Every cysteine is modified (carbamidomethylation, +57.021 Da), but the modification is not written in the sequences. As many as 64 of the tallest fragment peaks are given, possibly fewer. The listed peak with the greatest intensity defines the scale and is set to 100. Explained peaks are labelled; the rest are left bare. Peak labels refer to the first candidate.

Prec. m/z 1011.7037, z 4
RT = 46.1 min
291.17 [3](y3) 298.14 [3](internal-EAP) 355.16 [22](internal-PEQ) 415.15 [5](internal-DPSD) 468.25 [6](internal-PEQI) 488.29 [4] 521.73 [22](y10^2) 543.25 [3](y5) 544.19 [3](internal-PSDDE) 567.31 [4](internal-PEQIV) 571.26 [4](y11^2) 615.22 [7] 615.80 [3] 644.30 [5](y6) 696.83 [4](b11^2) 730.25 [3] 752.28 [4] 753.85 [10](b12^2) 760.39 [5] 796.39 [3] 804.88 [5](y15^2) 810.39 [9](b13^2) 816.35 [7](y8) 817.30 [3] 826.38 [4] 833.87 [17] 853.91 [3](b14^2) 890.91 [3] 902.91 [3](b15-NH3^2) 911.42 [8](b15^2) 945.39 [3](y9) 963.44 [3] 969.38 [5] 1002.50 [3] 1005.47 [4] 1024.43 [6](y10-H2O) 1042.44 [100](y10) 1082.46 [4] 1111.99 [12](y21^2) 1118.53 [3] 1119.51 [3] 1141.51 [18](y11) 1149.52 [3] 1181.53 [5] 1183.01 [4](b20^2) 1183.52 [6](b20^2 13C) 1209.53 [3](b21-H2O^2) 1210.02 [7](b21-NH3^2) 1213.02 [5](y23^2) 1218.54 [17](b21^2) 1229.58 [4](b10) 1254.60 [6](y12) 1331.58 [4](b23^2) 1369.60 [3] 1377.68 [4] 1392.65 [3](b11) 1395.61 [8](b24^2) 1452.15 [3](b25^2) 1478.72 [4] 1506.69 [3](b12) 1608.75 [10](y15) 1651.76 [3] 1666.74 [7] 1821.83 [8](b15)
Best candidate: KMPLHQFMSEYNLSDPSDDEAPEQIVPEGDTHDSGK
Estimated confidence: very likely
Elemental formula: C172H259N45O64S2
Theoretical neutral mass: 4042.7837 Da
Backbone bonds with an ion: 17 of 35
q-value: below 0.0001
Protein: DUF945 family protein (GPY51_03915, A0A6L9JGS7)
Species: Photorhabdus laumondii
Neutral mass: 4042.786 Da
Stretches of unproven order: K1-E10, P16-E20, P22-E23, G29-D30, H32-D33, S34-K36

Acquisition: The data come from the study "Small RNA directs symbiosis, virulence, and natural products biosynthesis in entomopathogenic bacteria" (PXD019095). Source species: Photorhabdus laumondii. Proteolytic enzyme: trypsin. Measured on Q Exactive.